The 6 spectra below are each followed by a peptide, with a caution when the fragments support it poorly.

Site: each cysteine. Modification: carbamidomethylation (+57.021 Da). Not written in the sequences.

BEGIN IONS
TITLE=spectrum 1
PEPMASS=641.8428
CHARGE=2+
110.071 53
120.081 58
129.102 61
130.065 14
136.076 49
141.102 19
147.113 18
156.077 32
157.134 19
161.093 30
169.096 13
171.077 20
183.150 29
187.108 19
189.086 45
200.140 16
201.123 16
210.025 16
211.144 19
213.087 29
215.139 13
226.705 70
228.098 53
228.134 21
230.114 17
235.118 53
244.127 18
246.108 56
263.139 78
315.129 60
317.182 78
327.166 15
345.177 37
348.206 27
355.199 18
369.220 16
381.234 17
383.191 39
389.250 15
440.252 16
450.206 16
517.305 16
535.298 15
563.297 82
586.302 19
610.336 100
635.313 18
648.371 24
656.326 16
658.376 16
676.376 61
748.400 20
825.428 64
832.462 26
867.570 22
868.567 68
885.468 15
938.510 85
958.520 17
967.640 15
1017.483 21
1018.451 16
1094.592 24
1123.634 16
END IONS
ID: TSGVLSQPHLPF
Confidence in the match: 99%
Mods: none | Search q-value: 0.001
Assignments:
y5: 610.34
y8: 938.51
y2: 263.14
a4: 317.18
y7: 825.43
immonium F: 120.08
b3: 246.11
b3-H2O: 228.10
immonium H: 110.07
b2: 189.09
b4: 345.18
a2: 161.09
y10: 1094.59
b2-H2O: 171.08
int. SGV: 244.13
b5-H2O: 440.25
b7-NH3: 656.33
int. SQPH: 450.21
b4-H2O: 327.17

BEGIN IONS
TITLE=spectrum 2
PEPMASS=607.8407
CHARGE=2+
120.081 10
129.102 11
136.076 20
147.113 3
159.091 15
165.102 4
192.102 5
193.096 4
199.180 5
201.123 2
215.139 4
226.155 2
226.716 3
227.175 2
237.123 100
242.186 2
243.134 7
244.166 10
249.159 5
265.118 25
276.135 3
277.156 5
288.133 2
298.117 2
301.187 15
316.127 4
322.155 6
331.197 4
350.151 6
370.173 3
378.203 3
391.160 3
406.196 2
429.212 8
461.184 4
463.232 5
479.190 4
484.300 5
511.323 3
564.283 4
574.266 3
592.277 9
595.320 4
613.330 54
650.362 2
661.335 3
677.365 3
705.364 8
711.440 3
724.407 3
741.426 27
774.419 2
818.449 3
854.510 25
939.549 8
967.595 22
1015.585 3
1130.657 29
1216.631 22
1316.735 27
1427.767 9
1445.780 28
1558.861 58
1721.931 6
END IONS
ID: FQDLSLPIPGK
Confidence in the match: 55%
Could also be: something else - 45%
Assignments:
y3: 301.19
y1-H2O: 129.10
immonium F: 120.08
y9: 939.55
y1: 147.11
b2: 276.14
b3: 391.16
y7: 711.44
y5: 511.32

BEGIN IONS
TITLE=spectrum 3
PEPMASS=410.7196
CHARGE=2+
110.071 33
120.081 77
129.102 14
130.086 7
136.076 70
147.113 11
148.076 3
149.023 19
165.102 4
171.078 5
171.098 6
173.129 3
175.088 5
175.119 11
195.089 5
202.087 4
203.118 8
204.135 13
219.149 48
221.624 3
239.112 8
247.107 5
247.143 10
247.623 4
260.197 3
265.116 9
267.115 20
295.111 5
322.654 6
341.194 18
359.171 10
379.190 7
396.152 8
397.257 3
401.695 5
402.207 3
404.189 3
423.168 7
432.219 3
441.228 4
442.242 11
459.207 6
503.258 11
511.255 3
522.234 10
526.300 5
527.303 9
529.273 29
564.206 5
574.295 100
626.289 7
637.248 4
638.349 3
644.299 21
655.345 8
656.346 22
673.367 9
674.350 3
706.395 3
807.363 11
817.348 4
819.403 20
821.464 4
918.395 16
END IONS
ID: FVAAQER
Confidence in the match: 98%
Mods: none | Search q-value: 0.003
Assignments:
y5: 574.30
immonium F: 120.08
a2: 219.15
y6-NH3: 656.35
y1: 175.12
y4: 503.26
b2: 247.14
y6: 673.37
y6-H2O: 655.35
y3: 432.22
parent-NH3 2+: 402.21

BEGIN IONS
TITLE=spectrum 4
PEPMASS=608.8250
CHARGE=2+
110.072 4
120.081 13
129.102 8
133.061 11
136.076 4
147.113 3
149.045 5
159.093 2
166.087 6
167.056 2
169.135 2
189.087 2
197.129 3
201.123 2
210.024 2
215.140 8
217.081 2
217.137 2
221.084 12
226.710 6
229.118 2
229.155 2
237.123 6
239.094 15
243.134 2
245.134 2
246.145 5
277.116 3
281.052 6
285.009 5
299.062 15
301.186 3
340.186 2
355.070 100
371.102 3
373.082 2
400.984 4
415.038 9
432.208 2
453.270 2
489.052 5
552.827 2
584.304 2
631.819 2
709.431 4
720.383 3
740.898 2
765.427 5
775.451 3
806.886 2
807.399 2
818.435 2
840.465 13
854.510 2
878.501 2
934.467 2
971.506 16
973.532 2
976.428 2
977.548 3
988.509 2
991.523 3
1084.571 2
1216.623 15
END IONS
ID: KQPELLMMLN
Confidence in the match: 70%
Could also be: something else - 30%
Assignments:
b8: 971.51
b7: 840.47
y1: 133.06
y2: 246.15
b6: 709.43
y2-NH3: 229.12

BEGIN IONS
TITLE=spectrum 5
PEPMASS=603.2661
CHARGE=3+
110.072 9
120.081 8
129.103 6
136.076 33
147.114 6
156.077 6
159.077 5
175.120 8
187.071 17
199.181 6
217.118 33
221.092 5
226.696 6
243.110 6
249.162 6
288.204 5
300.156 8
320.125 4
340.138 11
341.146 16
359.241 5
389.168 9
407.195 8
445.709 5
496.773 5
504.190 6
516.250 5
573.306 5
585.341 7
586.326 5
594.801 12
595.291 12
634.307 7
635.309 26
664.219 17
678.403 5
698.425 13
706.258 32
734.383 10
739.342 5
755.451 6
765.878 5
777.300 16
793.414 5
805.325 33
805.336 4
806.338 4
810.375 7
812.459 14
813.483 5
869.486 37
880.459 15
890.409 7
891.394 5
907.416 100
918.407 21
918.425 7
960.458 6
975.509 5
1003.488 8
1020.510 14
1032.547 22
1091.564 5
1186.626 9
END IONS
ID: DHNSHDVLLLCTSCH
Confidence in the match: 98%
Mods: only the fixed ones | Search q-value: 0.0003
Assignments:
b7: 805.33
b6: 706.26
b8: 918.41
y5: 664.22
y6: 777.30
immonium H: 110.07
a8: 890.41
y4: 504.19
y1: 156.08
b9 2+: 516.25

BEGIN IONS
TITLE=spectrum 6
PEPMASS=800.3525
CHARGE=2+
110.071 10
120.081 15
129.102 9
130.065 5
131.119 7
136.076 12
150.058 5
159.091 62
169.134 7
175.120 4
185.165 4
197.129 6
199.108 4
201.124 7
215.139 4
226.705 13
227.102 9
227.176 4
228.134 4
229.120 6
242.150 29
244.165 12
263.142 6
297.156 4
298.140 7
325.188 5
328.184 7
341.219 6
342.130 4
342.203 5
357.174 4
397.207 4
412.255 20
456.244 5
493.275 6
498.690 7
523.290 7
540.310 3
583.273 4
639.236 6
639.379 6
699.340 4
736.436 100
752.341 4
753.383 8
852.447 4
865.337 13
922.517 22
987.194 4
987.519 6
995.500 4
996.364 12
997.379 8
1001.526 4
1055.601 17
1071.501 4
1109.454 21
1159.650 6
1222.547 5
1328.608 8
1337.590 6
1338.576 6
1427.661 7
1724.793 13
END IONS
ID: EHQEDPEMLIDLM
Confidence in the match: 80%
Could also be: something else - 20%
Assignments:
b9: 1109.45
b7: 865.34
b8: 996.36
immonium H: 110.07
b8 2+: 498.69
b11: 1337.59
b5: 639.24
y2: 263.14
y1: 150.06
b10: 1222.55

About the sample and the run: The origin of the sample is Homo sapiens. Enzyme: trypsin. Measurements were performed with Orbitrap Exploris 480 as the instrument. Note that fragments of known charge are reported as if singly charged.